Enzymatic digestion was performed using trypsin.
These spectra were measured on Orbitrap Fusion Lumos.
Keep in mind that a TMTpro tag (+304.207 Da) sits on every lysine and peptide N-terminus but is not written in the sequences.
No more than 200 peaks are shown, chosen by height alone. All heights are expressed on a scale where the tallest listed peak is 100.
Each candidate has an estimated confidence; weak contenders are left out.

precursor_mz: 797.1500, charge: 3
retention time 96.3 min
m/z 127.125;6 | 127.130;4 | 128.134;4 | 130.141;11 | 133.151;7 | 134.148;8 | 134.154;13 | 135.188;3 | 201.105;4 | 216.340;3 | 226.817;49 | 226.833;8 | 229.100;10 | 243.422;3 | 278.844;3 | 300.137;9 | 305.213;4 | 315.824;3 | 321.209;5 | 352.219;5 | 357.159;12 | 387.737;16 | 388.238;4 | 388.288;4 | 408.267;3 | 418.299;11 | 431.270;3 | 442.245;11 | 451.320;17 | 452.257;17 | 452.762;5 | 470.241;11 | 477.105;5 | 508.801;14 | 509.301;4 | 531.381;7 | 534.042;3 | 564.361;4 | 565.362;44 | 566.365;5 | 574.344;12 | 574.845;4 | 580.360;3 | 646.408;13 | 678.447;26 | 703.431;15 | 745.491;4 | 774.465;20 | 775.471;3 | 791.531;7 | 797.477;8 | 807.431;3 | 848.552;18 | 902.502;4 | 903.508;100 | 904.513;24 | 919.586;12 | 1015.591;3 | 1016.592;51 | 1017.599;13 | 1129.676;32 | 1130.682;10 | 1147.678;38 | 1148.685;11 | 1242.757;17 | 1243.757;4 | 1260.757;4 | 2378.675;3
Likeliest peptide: IIDGAELLIPMAGLINK (0.99)
Mods: only the fixed ones; Calculated mass: 2388.4311 Da; Error: -1.2 ppm; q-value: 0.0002; Observed mass: 2388.428 Da
Fragment ions:
127.13: reporter ion
127.13: reporter ion
128.13: reporter ion
130.14: reporter ion
133.15: reporter ion
134.15: reporter ion
134.15: reporter ion
201.11: int PM-CO
229.10: int PM
300.14: int PMA
305.21: cleaved tag
357.16: int PMAG
418.30: b1
451.32: y1
470.24: int PMAGL
531.38: b2
565.36: y2
566.37: y2+i
574.34: y8(2+)
574.85: y8(2+)+i
646.41: b3
678.45: y3
703.43: b4
774.47: b5
775.47: b5+i
791.53: y4
848.55: y5
903.51: b6
904.51: b6+i
919.59: y6
1016.59: b7
1017.60: b7+i
1129.68: b8
1130.68: b8+i
1147.68: y8
1148.69: y8+i
1242.76: b9
1243.76: b9+i
1260.76: y9